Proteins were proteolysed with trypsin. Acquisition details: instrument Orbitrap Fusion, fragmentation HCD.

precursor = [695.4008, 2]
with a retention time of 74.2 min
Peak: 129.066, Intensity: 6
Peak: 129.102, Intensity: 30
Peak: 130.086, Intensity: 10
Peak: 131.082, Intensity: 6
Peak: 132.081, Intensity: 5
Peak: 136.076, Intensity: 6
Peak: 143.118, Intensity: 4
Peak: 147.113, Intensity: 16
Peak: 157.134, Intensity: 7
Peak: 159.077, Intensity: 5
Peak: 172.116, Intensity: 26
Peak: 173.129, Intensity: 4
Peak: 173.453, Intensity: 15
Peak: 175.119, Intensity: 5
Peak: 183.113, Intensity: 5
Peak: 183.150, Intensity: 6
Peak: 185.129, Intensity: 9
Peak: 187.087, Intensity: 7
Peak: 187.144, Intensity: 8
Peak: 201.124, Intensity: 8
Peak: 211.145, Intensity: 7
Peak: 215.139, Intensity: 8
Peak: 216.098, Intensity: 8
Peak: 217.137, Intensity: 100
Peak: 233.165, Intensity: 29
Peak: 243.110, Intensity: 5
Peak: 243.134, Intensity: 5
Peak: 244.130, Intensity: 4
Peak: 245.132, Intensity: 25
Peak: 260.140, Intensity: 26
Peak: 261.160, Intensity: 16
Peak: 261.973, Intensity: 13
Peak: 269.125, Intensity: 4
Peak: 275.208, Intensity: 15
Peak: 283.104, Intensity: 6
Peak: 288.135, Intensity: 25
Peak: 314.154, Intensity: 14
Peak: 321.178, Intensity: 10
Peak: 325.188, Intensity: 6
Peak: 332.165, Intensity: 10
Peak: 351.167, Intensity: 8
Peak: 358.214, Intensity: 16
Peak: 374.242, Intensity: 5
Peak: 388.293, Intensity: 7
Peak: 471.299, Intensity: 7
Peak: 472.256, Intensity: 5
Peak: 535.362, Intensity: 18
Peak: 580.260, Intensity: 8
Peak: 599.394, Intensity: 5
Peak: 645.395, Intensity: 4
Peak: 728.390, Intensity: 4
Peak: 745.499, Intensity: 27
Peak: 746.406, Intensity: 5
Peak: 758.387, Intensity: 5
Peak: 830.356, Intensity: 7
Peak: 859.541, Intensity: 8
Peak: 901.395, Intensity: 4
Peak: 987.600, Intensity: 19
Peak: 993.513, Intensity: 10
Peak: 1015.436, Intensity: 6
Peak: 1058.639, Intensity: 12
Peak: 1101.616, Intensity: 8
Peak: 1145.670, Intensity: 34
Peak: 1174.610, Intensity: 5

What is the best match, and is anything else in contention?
{"MLSAGANPIFLKK": 0.99}

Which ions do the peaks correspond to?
[(129.066, "int. AG"), (129.102, "y1-H2O"), (130.086, "y1-NH3"), (131.082, "int. SA-CO"), (147.113, "y1"), (159.077, "int. SA"), (173.129, "int. LS-CO"), (183.113, "int. LS-H2O"), (183.150, "int. PI-CO"), (201.124, "int. LS"), (211.145, "int. PI"), (216.098, "int. SAG"), (217.137, "a2"), (233.165, "int. IF-CO"), (243.110, "int. GAN"), (245.132, "b2"), (261.160, "int. IF"), (275.208, "y2"), (314.154, "b3-H2O"), (325.188, "int. NPI"), (332.165, "b3"), (358.214, "int. PIF"), (374.242, "int. IFL"), (388.293, "y3"), (471.299, "int. PIFL"), (472.256, "int. NPIF"), (535.362, "y4"), (599.394, "int. PIFLK"), (745.499, "y6"), (859.541, "y7"), (987.600, "y9"), (1058.639, "y10"), (1145.670, "y11")]

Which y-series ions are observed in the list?
y1, y2, y3, y4, y6, y7, y9, y10 and y11.